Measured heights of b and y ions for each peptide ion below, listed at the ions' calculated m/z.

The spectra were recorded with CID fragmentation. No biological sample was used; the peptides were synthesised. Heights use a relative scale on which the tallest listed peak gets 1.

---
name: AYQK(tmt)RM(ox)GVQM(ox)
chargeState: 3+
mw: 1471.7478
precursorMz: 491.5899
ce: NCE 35
MZ: [166.053,235.108,294.112,360.716,363.166,377.173,438.766,450.202,512.284,540.795,555.802,590.329,597.237,619.831,654.358,753.338]
y: [0.14,0.03,0.05,0.03,0.02,0.02,0.12,0.17,0.08,0.03,0.10,0.44,0.02,0.15,1.00,0.03]
label: ["y(1)","b(2)","y(2)","b(4)^2","b(3)","y(6)^2","b(5)^2","y(4)","b(6)^2","b(7)^2","y(7)^2","b(8)^2","y(5)","y(8)^2","b(9)^2","y(6)"]

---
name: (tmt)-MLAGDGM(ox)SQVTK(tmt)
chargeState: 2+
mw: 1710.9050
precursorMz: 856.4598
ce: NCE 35
MZ: [361.211,376.276,474.295,477.323,545.332,576.392,602.353,619.816,676.358,704.450,717.380,774.402,791.482,921.437,995.539,1008.469,1110.566,1136.528,1167.588,1235.596,1238.625,1336.644,1351.709]
y: [0.12,0.13,0.17,0.15,0.18,0.07,0.06,0.02,0.02,0.07,1.00,0.05,0.09,0.03,0.44,0.01,0.03,0.04,0.13,0.07,0.10,0.05,0.07]
label: ["b(1)","y(1)","b(2)","y(2)","b(3)","y(3)","b(4)","y(10)^2","y(11)^2","y(4)","b(5)","b(6)","y(5)","b(7)","y(7)","b(8)","y(8)","b(9)","y(9)","b(10)","y(10)","b(11)","y(11)"]

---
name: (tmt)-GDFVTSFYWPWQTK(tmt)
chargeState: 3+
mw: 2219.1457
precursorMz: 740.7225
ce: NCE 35
MZ: [303.195,376.276,396.234,402.219,444.761,477.323,537.800,549.287,605.382,619.332,648.355,692.866,749.403,786.906,791.461,836.435,888.514,983.504,1074.593,1146.567,1237.657,1332.646]
y: [0.02,0.31,0.01,0.02,0.76,0.32,0.48,0.04,0.22,0.08,0.08,0.07,0.05,0.01,0.10,0.05,1.00,0.29,0.11,0.56,0.03,0.44]
label: ["y(3)^2","y(1)","y(4)^2","b(2)","y(5)^2","y(2)","y(6)^2","b(3)","y(3)","y(7)^2","b(4)","y(8)^2","b(5)","y(10)^2","y(4)","b(6)","y(5)","b(7)","y(6)","b(8)","y(7)","b(9)"]